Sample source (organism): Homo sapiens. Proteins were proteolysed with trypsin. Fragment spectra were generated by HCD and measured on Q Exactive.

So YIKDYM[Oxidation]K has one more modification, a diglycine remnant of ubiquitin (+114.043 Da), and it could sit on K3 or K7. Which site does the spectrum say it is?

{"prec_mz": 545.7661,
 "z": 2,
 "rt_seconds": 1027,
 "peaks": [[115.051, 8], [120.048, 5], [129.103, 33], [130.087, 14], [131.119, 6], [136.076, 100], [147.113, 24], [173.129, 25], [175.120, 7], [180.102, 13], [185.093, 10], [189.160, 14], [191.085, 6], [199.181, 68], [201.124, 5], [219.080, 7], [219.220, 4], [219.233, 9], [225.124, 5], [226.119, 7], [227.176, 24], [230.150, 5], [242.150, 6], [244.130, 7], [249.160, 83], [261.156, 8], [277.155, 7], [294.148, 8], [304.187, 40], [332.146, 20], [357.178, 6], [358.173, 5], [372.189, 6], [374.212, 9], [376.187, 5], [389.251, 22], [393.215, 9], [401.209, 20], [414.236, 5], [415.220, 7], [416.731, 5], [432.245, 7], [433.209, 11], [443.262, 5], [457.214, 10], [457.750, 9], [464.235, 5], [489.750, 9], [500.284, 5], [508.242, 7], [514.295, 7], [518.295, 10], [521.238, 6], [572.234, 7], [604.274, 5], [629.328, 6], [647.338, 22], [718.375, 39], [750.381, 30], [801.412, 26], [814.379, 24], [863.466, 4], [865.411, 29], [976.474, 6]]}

K3 is the modified position, so the peptide reads YIK[GG]DYM[Oxidation]K. y1 at 147.113, y2 at 294.148 and y3 at 457.214 will fit K3 but will not fit K7.

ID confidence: confident
Annotation: 147.113 is y1; 294.148 is y2; 457.214 is y3; 572.234 is y4; 814.379 is y5; 464.235 is y6++; 277.155 is b2; 129.103 is y1-H2O; 130.087 is y1-NH3; 230.150 is y2-CH4SO; 393.215 is y3-CH4SO; 508.242 is y4-CH4SO; 750.381 is y5-CH4SO; 863.466 is y6-CH4SO; 249.160 is a2; 521.238 is int(K[GG]DY); 136.076 is Y immonium